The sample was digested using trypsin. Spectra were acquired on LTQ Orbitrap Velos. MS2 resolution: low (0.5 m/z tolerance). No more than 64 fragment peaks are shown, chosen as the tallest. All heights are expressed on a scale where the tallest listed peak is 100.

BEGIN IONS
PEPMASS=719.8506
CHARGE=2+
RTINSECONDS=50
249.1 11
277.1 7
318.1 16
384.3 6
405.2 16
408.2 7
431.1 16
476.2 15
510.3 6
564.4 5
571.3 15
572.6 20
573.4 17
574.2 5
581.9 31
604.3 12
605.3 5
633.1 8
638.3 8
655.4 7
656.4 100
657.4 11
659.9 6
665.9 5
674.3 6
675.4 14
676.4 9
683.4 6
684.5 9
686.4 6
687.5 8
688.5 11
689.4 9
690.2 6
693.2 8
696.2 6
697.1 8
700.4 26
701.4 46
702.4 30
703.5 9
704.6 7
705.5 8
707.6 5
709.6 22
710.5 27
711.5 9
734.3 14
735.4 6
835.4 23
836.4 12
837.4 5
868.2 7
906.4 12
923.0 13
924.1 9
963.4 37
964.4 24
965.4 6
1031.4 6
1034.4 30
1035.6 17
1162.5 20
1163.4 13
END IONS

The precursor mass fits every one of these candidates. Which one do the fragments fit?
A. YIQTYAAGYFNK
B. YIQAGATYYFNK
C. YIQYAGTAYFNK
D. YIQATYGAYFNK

Selected: B, YIQAGATYYFNK. Totals of matched b and y ions: 10 for A, 17 for B, 11 for C and 12 for D.

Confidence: very high, 99%
Marked peaks: a2 = 249.1, b2 = 277.1, b3 = 405.2, y3 = 408.2, b4 = 476.2, y4 = 571.3, y10++ = 581.9, b6 = 604.3, b6 iso1 = 605.3, y11++ = 638.3, y5 = 734.3, y5 iso1 = 735.4, y6 = 835.4, y6 iso1 = 836.4, y7 = 906.4, y8 = 963.4, y8 iso1 = 964.4, b9 = 1031.4, y9 = 1034.4, y9 iso1 = 1035.6, y10 = 1162.5, y10 iso1 = 1163.4